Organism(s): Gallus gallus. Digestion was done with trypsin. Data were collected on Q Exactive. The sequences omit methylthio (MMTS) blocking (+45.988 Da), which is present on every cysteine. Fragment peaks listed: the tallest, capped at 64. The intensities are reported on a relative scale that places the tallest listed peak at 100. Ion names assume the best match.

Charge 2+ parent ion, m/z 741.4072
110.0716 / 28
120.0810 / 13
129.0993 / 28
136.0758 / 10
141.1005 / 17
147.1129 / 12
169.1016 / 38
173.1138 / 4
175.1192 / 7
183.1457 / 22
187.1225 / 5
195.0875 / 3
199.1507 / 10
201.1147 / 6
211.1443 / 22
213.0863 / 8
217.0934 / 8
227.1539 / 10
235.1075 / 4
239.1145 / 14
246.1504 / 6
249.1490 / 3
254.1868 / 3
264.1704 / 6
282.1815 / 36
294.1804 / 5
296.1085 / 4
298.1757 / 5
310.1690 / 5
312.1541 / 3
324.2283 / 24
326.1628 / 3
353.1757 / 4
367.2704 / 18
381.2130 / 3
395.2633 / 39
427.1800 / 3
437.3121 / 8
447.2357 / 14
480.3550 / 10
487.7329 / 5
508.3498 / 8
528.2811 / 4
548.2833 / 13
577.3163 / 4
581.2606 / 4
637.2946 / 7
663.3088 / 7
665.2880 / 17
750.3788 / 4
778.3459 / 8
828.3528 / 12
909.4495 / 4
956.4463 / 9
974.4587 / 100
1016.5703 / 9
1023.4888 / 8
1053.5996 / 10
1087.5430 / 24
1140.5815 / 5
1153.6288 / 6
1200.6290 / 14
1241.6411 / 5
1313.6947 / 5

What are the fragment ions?
147.1129: y1
447.2357: y3
548.2833: y4
663.3088: y5
974.4587: y8
487.7329: y8^2
1087.5430: y9
1200.6290: y10
282.1815: b3
395.2633: b4
508.3498: b5
956.4463: y8-H2O
264.1704: b3-H2O
141.1005: a2
254.1868: a3
367.2704: a4
480.3550: a5
211.1443: int(PI)
239.1145: int(TH)
312.1541: int(PVD)
324.2283: int(PIL)
427.1800: int(PVDD)
437.3121: int(PILL)
665.2880: int(PVDDTH)
110.0716: H immonium
136.0758: Y immonium

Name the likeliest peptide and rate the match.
{"APILLPVDDTHYK": 0.99}

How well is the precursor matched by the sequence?
The error is +4.9 ppm relative to the theoretical m/z of 741.4036.

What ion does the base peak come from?
The signal at m/z 974.4587 corresponds to y8, namely the last 8 residues (PVDDTHYK), charge 1+.